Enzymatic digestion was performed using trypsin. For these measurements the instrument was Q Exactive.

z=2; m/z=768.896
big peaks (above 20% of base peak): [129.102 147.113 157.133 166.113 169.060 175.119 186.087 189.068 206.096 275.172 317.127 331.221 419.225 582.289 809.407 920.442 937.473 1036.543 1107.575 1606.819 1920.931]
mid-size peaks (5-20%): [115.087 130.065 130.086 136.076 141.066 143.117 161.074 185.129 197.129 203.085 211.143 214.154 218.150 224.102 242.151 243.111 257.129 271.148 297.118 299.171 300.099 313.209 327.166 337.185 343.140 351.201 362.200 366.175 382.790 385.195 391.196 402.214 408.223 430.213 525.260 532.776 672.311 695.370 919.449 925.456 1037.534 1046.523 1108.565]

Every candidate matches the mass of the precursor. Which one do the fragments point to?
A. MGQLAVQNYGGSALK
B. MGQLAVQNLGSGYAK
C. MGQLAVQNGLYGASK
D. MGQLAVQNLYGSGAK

Choice D (MGQLAVQNLYGSGAK). The matched b and y ions number 9 for A, 12 for B, 11 for C and 14 for D.

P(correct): 99%
Matched peaks:
| m/z | ion |
|---|---|
| 147.113 | y1 |
| 218.150 | y2 |
| 275.172 | y3 |
| 362.200 | y4 |
| 419.225 | y5 |
| 582.289 | y6 |
| 695.370 | y7 |
| 809.407 | y8 |
| 937.473 | y9 |
| 1036.543 | y10 |
| 1107.575 | y11 |
| 189.068 | b2 |
| 317.127 | b3 |
| 430.213 | b4 |
| 129.102 | y1-H2O |
| 130.086 | y1-NH3 |
| 919.449 | y9-H2O |
| 920.442 | y9-NH3 |
| 300.099 | b3-NH3 |
| 161.074 | a2 |
| 402.214 | a4 |
| 157.133 | int. LA-CO |
| 185.129 | int. LA |
| 186.087 | int. GQ |
| 214.154 | int. QL-CO |
| 242.151 | int. QL |
| 243.111 | int. QN |
| 299.171 | int. GQL |
| 391.196 | int. NLY |
| 136.076 | imm. Y |